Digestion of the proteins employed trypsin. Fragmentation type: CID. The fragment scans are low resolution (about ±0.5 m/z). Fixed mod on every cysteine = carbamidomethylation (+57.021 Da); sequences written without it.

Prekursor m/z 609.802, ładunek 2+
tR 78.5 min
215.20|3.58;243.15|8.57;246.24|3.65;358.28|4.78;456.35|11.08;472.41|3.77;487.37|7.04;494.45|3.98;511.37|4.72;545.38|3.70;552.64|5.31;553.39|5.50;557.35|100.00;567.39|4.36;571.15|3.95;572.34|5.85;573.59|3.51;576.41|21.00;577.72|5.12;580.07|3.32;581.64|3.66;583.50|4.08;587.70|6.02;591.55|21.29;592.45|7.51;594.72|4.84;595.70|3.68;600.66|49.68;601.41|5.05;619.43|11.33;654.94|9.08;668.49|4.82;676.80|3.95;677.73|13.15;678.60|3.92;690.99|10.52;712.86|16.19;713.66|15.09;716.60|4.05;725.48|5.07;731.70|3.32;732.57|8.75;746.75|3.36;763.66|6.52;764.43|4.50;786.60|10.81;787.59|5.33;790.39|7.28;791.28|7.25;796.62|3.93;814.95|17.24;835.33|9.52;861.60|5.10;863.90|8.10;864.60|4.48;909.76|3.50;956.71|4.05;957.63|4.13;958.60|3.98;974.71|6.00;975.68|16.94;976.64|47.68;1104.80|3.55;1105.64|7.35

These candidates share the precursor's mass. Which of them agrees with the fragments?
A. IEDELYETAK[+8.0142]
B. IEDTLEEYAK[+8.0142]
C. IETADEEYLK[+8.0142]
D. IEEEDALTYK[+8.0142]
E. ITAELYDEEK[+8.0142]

Answer: A, IEDELYETAK[+8.0142]. b and y ions matched: 12 for A, 7 for B, 4 for C, 4 for D and 4 for E.

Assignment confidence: almost certain
Fragment matches: 215.20: a2; 243.15: b2; 358.28: b3; 456.35: y4; 487.37: b4; 553.39: y9++; 600.66: prec-H2O++; 619.43: y5; 732.57: y6; 861.60: y7; 975.68: b8-H2O; 976.64: y8; 1105.64: y9